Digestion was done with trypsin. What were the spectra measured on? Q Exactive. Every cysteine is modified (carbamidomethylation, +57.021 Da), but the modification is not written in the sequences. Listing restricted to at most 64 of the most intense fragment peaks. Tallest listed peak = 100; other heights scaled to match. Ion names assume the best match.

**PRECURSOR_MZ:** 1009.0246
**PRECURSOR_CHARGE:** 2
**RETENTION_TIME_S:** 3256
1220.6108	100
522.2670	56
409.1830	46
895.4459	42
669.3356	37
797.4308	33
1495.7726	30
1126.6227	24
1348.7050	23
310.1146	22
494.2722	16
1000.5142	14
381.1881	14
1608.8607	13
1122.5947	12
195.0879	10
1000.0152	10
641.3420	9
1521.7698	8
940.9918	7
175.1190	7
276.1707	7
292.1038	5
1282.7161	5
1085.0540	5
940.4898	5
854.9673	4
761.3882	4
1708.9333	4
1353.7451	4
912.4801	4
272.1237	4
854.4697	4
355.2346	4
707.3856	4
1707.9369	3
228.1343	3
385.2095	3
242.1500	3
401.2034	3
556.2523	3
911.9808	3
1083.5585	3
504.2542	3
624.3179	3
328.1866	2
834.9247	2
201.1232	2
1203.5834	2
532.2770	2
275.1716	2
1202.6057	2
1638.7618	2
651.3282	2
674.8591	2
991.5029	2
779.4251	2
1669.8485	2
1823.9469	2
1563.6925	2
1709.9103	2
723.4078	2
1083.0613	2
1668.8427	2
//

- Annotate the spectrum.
  175.12	y1 +R
707.39	y7
895.45	y9 +GM
1220.61	y12 +PLD
1348.71	y13 +K
674.86	y13++
1608.86	y15 +IF
1707.94	y16 +V
854.47	y16++
911.98	y17++ +D
940.49	y18++ +G
195.09	b2 +HG
310.11	b3 +D
409.18	b4 +V
522.27	b5 +I
669.34	b6 +F
797.43	b7 +K
1122.59	b10 +PLD
1202.61	y12-H2O
1203.58	y12-NH3
292.10	b3-H2O
504.25	b5-H2O
651.33	b6-H2O
779.43	b7-H2O
381.19	a4
494.27	a5
641.34	a6
1000.02	prec-H2O++
1000.51	prec-NH3++
201.12	internal SI
272.12	internal GDV
276.17	internal FK
328.19	internal DVI
385.21	internal GDVI
854.97	y16++ isotope
912.48	y17++ isotope
940.99	y18++ isotope
1708.93	y16 isotope
1709.91	y16 2nd isotope

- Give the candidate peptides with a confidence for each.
  HGDVIFKPLDGMGGASIFR (firm)